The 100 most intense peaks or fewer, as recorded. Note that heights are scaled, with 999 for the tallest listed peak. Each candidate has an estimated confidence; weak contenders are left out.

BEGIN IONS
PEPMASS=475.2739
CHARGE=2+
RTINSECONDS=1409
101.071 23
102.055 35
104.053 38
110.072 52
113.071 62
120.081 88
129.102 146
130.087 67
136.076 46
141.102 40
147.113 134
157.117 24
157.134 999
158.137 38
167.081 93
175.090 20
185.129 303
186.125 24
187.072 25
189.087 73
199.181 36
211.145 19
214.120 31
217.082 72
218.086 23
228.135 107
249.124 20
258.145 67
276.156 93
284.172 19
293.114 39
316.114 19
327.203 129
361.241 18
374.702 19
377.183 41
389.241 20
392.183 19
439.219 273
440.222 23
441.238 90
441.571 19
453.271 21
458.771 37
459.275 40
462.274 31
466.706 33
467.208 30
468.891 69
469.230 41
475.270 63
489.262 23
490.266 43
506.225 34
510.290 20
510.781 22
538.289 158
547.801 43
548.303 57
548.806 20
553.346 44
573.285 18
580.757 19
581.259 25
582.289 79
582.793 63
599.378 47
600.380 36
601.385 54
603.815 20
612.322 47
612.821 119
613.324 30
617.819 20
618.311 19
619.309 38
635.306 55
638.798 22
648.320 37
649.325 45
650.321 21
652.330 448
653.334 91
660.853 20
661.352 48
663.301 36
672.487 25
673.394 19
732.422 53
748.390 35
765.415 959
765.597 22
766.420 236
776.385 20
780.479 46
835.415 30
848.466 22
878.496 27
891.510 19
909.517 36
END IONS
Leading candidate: AIINVYEK (prob. 99%)
PTMs: none; Calculated mass: 948.5280 Da; Precursor mass error: +5.5 ppm; Share of listed intensity explained: 65%; Bonds covered: 7 of 7; From protein: DUF2147 domain-containing protein (Celly_0314, F0RHP0)
Peak labels:
157.13,a2
765.42,y6
652.33,y5
185.13,b2
439.22,y3
766.42,y6 isotope
538.29,y4
129.10,y1-18
147.11,y1
327.20,internal INV
228.14,internal IN
276.16,y2
653.33,y5 isotope
258.15,y2-18
130.09,y1-17
475.27,prec^2+
635.31,y5-17
136.08,imm Y
490.27,internal INVY
377.18,internal NVY
293.11,internal YE
158.14,a2 isotope
748.39,y6-17
102.06,imm E
506.23,internal NVYE
214.12,internal NV
878.50,y7
186.13,internal NV-28
440.22,y3 isotope
374.70,y6-17^2+
392.18,internal VYE

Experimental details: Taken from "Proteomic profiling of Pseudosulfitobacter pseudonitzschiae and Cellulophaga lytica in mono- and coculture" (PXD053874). The study's record names Cellulophaga lytica and Pseudosulfitobacter pseudonitzschiae. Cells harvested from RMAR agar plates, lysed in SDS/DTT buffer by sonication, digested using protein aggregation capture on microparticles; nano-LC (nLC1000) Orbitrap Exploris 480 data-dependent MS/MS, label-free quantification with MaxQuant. Conditions of this sample: material: cells from agar colonies; medium: RMAR agar (1.2% agar). Enzyme: trypsin. The fragmentation method was HCD, and the measurements were made on Orbitrap Exploris 480.